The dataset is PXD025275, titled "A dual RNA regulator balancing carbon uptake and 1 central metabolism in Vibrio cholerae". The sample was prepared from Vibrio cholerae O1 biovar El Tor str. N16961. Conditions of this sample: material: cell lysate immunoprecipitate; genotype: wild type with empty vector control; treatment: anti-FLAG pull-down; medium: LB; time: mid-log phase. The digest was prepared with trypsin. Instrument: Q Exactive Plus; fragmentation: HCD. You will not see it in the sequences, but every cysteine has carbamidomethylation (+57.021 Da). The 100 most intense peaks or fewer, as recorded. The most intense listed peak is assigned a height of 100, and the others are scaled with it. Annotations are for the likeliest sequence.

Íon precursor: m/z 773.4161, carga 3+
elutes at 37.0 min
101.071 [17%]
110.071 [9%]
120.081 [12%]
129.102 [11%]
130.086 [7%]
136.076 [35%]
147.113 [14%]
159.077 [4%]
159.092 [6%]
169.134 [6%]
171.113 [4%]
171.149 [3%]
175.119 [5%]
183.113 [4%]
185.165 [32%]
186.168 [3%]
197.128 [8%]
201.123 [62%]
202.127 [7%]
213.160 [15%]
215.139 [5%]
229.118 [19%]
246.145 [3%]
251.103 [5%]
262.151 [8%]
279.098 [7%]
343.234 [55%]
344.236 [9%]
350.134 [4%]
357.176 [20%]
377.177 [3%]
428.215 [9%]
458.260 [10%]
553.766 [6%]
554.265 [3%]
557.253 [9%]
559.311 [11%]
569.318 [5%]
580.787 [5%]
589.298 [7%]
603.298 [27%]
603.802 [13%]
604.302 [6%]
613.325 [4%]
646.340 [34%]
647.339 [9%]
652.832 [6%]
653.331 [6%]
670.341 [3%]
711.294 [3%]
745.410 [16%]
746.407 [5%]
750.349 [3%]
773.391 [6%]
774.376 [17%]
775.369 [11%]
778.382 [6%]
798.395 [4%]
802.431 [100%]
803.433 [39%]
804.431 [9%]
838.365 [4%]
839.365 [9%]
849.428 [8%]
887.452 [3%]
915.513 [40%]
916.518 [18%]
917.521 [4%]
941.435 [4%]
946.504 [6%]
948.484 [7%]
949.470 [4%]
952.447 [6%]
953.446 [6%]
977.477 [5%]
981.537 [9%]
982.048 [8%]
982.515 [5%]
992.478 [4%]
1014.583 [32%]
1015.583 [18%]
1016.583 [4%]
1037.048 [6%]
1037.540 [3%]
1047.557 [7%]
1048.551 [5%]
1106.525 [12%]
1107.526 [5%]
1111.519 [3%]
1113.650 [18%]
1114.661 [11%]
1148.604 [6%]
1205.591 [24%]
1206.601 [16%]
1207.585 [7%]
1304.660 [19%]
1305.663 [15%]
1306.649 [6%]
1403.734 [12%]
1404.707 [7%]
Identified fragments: y1+ +K = 147.113 | y3+ +PV = 343.234 | y4+ +D = 458.260 | y5+ +T = 559.311 | y6+ +S = 646.340 | y7+ +V = 745.410 | y8+ +G = 802.431 | y9+ +L = 915.513 | y10+ +V = 1014.583 | y11+ +V = 1113.650 | y19++ = 981.537 | b2+ +DI = 229.118 | b3+ +Q = 357.176 | b4+ +A = 428.215 | b5+ +E = 557.253 | b6+ +L = 670.341 | b7+ +Q = 798.395 | b9+ +GH = 992.478 | b10+ +N = 1106.525 | b10++ = 553.766 | b11+ +V = 1205.591 | b11++ = 603.298 | b12+ +V = 1304.660 | b12++ = 652.832 | b13+ +V = 1403.734 | y1-H2O+ = 129.102 | y1-NH3+ = 130.086 | a2+ = 201.123 | internal-PV-CO = 169.134 | internal-LG = 171.113 | internal-VL-CO = 185.165 | internal-PV = 197.128 | internal-VL = 213.160 | imm Q = 101.071 | imm H = 110.071 | internal-VL-CO M+1 = 186.168 | a2+ M+1 = 202.127 | y3+ M+1 = 344.236 | b10++ M+1 = 554.265 | b11++ M+1 = 603.802 | b11++ M+2 = 604.302 | y6+ M+1 = 647.339 | b12++ M+1 = 653.331 | y7+ M+1 = 746.407 | y8+ M+1 = 803.433 | y8+ M+2 = 804.431 | y9+ M+1 = 916.518 | y9+ M+2 = 917.521 | y10+ M+1 = 1015.583 | y10+ M+2 = 1016.583 | b10+ M+1 = 1107.526 | y11+ M+1 = 1114.661 | b11+ M+1 = 1206.601 | b12+ M+1 = 1305.663
Hits: {"DIQAELQGHNVVVLGVSTDPVK": "99%"}
PTMs: none
Precursor mass error: -0.6 ppm
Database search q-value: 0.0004
Protein: thioredoxin-dependent peroxiredoxin (VC_2160, Q9KQ44)
Protein positions: 55-76
Neutral mass: 2317.226 Da
Stretches of unproven order: D1-I2, G8-H9, P20-V21